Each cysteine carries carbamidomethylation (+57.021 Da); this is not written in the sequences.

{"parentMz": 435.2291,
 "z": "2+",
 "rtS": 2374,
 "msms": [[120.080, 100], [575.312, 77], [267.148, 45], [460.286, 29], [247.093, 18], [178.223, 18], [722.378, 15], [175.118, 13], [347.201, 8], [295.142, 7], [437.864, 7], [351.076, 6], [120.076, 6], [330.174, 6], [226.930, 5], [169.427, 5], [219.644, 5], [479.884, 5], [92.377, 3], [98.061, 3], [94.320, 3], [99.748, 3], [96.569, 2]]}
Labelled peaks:
- y1, 175.118
- y3, 347.201
- y4, 460.286
- y5, 575.312
- y6, 722.378
- b2, 295.142
- y3-NH3, 330.174
- a2, 267.148
- imm F, 120.080
Putative peptide: FFDITAR (prob. 0.99)
Modified residues: none
Monoisotopic mass: 868.4443 Da
Precursor mass error: -0.8 ppm
Intensity explained: 77%
Cleavages seen: 5 of 6
Protein's organism: Mycolicibacterium smegmatis
Order not shown by the fragments: T5-A6

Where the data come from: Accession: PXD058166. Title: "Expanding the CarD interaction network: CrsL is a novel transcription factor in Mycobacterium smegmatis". Species sampled: Mycolicibacterium smegmatis. Experimental condition: material: cells; genotype: CarD-FLAG; treatment: anhydrotetracycline induction; dose: 1 ng/mL anhydrotetracycline; time: stationary phase (24 h); medium: Middlebrook 7H9 with 0.2% glycerol and 0.05% Tween 80; extract: anti-FLAG immunoprecipitation eluate. Protein cleavage by trypsin. Fragmentation was carried out by HCD, with Orbitrap Fusion Lumos as the instrument.